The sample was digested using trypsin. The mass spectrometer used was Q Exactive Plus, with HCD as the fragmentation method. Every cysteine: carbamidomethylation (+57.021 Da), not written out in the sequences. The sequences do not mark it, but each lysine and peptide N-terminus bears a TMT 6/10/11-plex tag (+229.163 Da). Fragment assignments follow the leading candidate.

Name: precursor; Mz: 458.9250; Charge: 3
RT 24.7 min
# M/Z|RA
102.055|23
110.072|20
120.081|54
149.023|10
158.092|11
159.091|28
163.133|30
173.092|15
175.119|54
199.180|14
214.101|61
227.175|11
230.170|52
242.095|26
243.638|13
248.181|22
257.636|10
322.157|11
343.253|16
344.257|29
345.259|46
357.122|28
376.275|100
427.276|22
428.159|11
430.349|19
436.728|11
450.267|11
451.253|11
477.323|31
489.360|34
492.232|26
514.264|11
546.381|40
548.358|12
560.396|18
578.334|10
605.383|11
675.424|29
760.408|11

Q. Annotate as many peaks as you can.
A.
376.275 → y1 +K
489.360 → y2 +L
546.381 → y3 +G
514.264 → b2 +M(ox)H
257.636 → b2^2
322.157 → b3^2 +E
450.267 → b2-CH4SO
102.055 → imm. E
110.072 → imm. H
159.091 → imm. W
230.170 → whole tag

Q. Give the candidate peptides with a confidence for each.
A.
  M(ox)HEWGLK (very strong, 99%)

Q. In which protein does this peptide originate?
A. Alpha-hydroxy-acid oxidizing protein (DQK91_06525, A0A6P1ZI89), residues 203 to 209.

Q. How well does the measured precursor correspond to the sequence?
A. theoretical_mz=458.9250; error=0.0 ppm.

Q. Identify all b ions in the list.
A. b2 and b3.